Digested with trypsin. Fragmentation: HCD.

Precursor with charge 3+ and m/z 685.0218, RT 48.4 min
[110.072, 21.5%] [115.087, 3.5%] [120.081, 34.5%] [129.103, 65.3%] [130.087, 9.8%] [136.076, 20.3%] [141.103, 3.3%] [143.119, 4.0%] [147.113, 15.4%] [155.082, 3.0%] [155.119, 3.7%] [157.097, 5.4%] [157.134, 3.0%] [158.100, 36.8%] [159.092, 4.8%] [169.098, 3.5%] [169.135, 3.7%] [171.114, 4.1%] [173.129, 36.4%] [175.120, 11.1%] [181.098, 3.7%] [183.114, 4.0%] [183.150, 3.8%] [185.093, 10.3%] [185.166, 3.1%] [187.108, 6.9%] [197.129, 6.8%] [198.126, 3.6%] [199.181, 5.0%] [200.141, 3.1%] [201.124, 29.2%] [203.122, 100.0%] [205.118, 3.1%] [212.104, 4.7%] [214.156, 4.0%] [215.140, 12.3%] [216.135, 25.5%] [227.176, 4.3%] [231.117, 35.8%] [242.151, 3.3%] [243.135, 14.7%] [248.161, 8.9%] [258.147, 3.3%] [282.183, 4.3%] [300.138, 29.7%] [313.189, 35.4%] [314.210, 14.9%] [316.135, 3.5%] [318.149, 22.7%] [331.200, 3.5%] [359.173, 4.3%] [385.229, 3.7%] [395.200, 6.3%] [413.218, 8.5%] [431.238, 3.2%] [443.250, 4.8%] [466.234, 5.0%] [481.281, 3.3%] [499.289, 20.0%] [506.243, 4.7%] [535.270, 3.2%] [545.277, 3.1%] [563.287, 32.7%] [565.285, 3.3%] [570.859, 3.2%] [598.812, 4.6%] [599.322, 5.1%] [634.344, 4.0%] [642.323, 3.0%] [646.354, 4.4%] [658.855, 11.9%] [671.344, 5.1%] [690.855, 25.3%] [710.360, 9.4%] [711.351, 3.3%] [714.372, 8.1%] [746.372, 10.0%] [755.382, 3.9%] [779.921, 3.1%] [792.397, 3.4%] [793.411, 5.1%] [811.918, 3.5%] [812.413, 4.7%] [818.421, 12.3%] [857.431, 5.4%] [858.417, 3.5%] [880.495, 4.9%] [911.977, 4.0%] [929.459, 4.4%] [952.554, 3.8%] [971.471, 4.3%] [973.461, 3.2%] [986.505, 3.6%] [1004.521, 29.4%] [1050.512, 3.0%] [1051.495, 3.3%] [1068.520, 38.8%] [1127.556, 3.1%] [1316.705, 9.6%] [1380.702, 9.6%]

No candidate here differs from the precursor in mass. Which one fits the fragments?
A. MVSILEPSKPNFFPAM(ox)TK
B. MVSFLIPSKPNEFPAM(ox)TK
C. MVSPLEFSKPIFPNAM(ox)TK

MVSILEPSKPNFFPAM(ox)TK, candidate A. Matched b and y ion counts: 17 for A, 10 for B and 7 for C.

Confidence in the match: near certain, 99%
Fragment assignments:
- a2, 203.122
- y1-H2O, 129.103
- y9, 1068.520
- int(SI-CO), 173.129
- b2, 231.117
- int(PSK), 313.189
- immonium F, 120.081
- y5, 563.287
- b3-H2O, 300.138
- y9-CH4SO, 1004.521
- int(SI), 201.124
- int(SK), 216.135
- y12++, 690.855
- b3, 318.149
- y5-CH4SO, 499.289
- y1, 147.113
- int(SIL), 314.210
- int(LE), 243.135
- int(LE-CO), 215.140
- y12-CH4SO++, 658.855
- int(PS), 185.093
- y13-H2O++, 746.372
- y1-NH3, 130.087
- y12-CH4SO, 1316.705
- y12, 1380.702
- y6, 710.360
- y2, 248.161
- b4-H2O, 413.218
- int(VS), 187.108
- y3, 395.200
- int(PS-CO), 157.097
- int(IL-CO), 199.181
- y4, 466.234
- int(SILE), 443.250
- int(PN), 212.104
- int(PNFF), 506.243
- y14++ iso1, 812.413
- y6-CH4SO, 646.354
- int(IL), 227.176
- y8, 971.471
- int(PNF), 359.173
- int(SI-H2O), 183.114
- y16++, 911.977
- y13++, 755.382
- int(SK-H2O), 198.126
- y3-CH4SO, 331.200
- int(PA), 169.098
- int(PAM(ox)), 316.135
- y14++, 811.918
- y9-NH3, 1051.495
- int(PA-CO), 141.103
- b4, 431.238
- y5-H2O, 545.277
- y14-CH4SO++, 779.921
- y11++, 642.323
- y9-H2O, 1050.512